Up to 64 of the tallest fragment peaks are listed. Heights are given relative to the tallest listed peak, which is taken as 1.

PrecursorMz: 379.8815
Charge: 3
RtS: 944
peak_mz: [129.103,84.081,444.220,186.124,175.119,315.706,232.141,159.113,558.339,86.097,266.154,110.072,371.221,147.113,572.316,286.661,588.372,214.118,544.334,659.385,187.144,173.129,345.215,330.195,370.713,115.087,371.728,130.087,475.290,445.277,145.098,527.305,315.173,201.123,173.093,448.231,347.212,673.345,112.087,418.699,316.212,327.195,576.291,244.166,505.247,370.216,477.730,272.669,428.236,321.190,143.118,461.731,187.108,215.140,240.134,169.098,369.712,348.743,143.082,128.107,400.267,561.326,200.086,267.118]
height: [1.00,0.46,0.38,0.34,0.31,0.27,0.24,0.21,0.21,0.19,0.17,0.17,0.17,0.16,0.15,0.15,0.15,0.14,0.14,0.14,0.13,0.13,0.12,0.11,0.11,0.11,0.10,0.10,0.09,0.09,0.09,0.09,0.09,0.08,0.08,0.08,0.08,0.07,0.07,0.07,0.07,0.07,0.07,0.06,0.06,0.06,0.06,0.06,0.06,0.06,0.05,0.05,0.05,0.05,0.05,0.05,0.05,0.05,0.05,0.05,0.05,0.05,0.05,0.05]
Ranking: {"KHKAPGAAAMR": "probable"}
PTMs: none
Elemental formula: C48H84N18O12S
Share of listed intensity explained: 18%
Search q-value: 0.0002
Protein's organism: Mus musculus
Observed mass: 1136.623 Da
Residues whose order the peaks leave open: K1-A4, G6-A7, A8-M10
Fragment ions:
- y1, 175.119
- y4, 448.231
- y6, 576.291
- y7, 673.345
- y9-NH3²⁺, 428.236
- b5-H2O, 544.334
- b5-H2O²⁺, 272.669
- imm. K-NH3, 84.081
- imm. H, 110.072
- imm. R-NH3, 112.087

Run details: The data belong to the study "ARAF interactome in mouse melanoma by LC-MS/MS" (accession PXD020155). Sample source (organism): Mus musculus. Protein cleavage by trypsin. MS/MS on Q Exactive HF-X, fragmentation by HCD.